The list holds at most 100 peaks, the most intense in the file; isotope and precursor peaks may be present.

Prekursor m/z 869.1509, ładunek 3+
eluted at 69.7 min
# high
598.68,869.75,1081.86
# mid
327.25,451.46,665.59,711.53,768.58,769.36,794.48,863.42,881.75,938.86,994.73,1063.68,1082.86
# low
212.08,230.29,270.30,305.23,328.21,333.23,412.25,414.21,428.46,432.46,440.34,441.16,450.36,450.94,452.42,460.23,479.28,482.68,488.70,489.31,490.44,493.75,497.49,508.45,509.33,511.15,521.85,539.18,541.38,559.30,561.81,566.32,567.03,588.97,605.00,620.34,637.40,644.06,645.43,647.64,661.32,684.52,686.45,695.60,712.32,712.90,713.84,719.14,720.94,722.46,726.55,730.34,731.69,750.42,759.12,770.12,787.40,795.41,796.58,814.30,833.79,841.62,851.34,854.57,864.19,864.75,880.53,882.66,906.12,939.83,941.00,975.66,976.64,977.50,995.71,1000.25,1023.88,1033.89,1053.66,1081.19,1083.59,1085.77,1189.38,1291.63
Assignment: (tmtpro)-SSSVESLSPGGDLFGLGIFK(tmtpro)
Estimated probability: 99%
PTMs: a TMTpro tag on the N-terminus and a TMTpro tag on K20
Calculated monoisotopic mass: 2604.4296 Da
Bonds covered: 11 of 19
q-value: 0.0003
Organism: Mus musculus
Neutral mass: 2604.431 Da
Annotated peaks: y1 (451.46) | y1 13C (452.42) | y2 (598.68) | b4 (665.59) | b12-H2O^2+ (695.60) | y3 (711.53) | y4 (768.58) | b5 (794.48) | b5 13C (795.41) | y5 (881.75) | y5 13C (882.66) | y6 (938.86) | y6 13C (939.83) | b7-H2O (976.64) | b7-H2O 13C (977.50) | b7 (994.73) | b7 13C (995.71) | b8-H2O (1063.68) | b8 (1081.86) | b8 13C (1082.86) | y7 (1085.77)

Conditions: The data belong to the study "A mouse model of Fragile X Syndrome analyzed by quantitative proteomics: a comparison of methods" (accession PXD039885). The analysed material came from Mus musculus. Sample details: material: cerebellum; tmt mix: wild type and Fmr1 knockout. The protein sample was treated with trypsin for digestion. Spectra were recorded on Orbitrap Eclipse using HCD fragmentation. Low-resolution MS/MS; allow 0.5 m/z on fragment masses.